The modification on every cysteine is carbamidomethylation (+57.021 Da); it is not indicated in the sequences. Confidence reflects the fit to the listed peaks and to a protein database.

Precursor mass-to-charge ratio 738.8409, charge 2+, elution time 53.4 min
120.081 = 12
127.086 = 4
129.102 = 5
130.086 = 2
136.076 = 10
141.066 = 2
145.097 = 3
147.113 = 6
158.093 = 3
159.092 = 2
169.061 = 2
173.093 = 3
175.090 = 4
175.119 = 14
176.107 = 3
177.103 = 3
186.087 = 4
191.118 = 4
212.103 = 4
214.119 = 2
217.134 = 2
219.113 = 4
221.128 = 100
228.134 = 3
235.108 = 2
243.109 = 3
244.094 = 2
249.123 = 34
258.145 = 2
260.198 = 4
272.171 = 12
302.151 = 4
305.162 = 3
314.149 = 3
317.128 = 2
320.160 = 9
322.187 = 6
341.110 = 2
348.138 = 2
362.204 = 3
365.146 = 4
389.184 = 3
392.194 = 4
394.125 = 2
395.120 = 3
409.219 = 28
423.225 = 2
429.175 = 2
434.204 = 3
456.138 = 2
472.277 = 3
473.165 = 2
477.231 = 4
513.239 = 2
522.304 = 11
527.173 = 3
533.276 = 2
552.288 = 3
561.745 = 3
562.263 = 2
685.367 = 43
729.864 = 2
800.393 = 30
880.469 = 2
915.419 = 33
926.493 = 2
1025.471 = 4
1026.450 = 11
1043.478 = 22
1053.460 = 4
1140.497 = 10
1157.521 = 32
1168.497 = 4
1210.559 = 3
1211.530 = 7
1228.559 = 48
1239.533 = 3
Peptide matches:
#1 TFANQDDYISFR 99%
PTMs: none
Molecular formula: C66H93N17O22
Theoretical neutral mass: 1475.6681 Da
Error: -0.6 ppm
Cleavages seen: 10 of 11
Organism: Homo sapiens
Observed mass: 1475.667 Da
Residues whose order the peaks leave open: T1-F2
Marked peaks: y1 at 175.119; y2 at 322.187; y3 at 409.219; y4 at 522.304; y5 at 685.367; y6 at 800.393; y7 at 915.419; y8 at 1043.478; y9 at 1157.521; y10 at 1228.559; b2 at 249.123; b3 at 320.160; b4 at 434.204; b5 at 562.263; y1-NH3 at 158.093; y2-NH3 at 305.162; y3-NH3 at 392.194; y8-H2O at 1025.471; y8-NH3 at 1026.450; y8-H2O++ at 513.239; y9-NH3 at 1140.497; y10-H2O at 1210.559; y10-NH3 at 1211.530; b3-H2O at 302.151; a2 at 221.128; int. AN at 186.087; int. FA-CO at 191.118; int. FA at 219.113; int. SF at 235.108; int. NQ at 243.109; int. QD at 244.094; int. DDY at 394.125; int. ANQD at 429.175; int. NQDD at 473.165; imm. F at 120.081; imm. Y at 136.076

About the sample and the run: Species of origin: Homo sapiens. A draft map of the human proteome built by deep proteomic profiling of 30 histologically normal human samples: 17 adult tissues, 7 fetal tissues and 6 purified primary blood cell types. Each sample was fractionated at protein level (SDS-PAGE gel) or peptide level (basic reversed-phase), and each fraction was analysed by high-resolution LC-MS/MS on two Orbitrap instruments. The sample: clinical group: histologically normal; time: adult; material: CD4+ T cells; extract: basic reversed-phase peptide fractionation; method: basic reversed-phase fractionation, LTQ Orbitrap Elite; fraction: 05. The method of fragmentation was HCD.